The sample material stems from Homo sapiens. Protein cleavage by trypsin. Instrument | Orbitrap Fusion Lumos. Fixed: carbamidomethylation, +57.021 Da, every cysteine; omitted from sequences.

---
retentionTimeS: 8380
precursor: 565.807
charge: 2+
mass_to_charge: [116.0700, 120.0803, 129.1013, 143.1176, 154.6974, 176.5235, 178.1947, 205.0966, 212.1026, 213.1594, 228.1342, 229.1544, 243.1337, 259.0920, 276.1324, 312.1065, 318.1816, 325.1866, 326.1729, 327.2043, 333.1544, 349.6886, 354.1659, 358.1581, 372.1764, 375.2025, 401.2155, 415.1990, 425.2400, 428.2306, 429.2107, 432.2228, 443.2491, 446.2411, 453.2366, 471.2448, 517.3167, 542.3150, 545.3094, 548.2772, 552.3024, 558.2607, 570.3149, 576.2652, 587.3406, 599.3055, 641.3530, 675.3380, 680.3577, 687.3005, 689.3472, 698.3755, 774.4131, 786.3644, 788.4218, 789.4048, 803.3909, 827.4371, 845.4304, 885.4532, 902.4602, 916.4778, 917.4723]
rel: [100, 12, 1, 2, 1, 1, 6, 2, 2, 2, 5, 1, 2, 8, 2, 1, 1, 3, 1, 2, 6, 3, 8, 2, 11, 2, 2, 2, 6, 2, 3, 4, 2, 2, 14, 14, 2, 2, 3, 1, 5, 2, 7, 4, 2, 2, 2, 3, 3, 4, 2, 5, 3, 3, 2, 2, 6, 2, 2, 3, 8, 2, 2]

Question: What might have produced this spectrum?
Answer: EELVVQFGIP
Est. probability: 99%
Competing matches: none found

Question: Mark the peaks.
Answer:
116.0700  y1
120.0803  Imm-F
205.0966  FG internal
213.1594  LV internal
228.1342  VQ internal
229.1544  y2
243.1337  EL internal
259.0920  b2
276.1324  QF internal
318.1816  FGI internal
327.2043  VVQ internal
333.1544  QFG internal
354.1659  b3-H2O
372.1764  b3
375.2025  VQF internal
432.2228  VQFG internal
443.2491  a4
446.2411  QFGI internal
453.2366  b4-H2O
471.2448  b4
542.3150  a5
552.3024  b5-H2O
570.3149  b5
680.3577  b6-H2O
698.3755  b6
902.4602  b8

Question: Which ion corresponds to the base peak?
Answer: The peak at m/z 116.0700 is y1: the last residue (P), charge 1+.

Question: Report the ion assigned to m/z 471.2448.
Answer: m/z 471.2448 is b4: the first 4 residues (EELV), charge 1+.

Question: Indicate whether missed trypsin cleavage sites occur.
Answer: Missed cleavages: none.